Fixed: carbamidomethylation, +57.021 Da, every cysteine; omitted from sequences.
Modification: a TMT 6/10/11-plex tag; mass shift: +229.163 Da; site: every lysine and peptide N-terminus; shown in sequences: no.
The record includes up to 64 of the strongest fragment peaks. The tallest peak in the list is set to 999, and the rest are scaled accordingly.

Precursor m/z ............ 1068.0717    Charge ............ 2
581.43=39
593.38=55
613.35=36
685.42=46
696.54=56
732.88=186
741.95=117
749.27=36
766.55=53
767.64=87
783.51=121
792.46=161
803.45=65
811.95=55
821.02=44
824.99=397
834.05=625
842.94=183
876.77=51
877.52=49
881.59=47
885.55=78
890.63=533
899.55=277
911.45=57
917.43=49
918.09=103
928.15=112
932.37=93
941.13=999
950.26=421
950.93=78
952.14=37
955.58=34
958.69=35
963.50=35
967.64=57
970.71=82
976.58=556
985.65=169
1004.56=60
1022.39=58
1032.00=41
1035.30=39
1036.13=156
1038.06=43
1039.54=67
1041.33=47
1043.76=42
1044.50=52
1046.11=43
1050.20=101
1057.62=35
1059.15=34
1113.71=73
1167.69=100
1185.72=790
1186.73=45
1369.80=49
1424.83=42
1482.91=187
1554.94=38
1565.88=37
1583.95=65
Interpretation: TLHGQGFSQPSLTTLTAF (prob. 0.99)
Elemental formula: C94[13C]4H152N23[15N]O29; Calculated mass: 2134.1262 Da; Precursor mass error: +1.3 ppm; Explained intensity: 31%; Species: Homo sapiens; Termini: one end was not made by the enzyme; Residues the ladder does not order: T1-H3, G4-F7, P10-L12, T14-L15, T16-A17
Peaks accounted for: 1554.94 [y15]; 581.43 [b3]; 970.71 [b7]; 1057.62 [b8]; 1185.72 [b9]; 1482.91 [b12]; 741.95 [b12^2]; 1583.95 [b13]; 792.46 [b13^2]; 899.55 [b15^2]; 985.65 [b17^2]; 1039.54 [b8-H2O]; 1167.69 [b9-H2O]; 1565.88 [b13-H2O]; 950.26 [b16^2 or y9]; 1059.15 [parent-H2O^2]; 1186.73 [b9 isotope]

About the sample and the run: Source species: Homo sapiens. Sample conditions: run type: fraction series; strain: Jurkat; material: cells; health: T-cell acute lymphoblastic leukemia cell line; time: 4 hours; tmt channels: vehicle (DMSO) x3, ALV1 1 µM, ALV2 1 µM; fraction: 18. Digestion of the proteins employed trypsin. Spectra were recorded on Orbitrap Fusion Lumos using CID fragmentation. Low-resolution MS/MS; allow 0.5 m/z on fragment masses.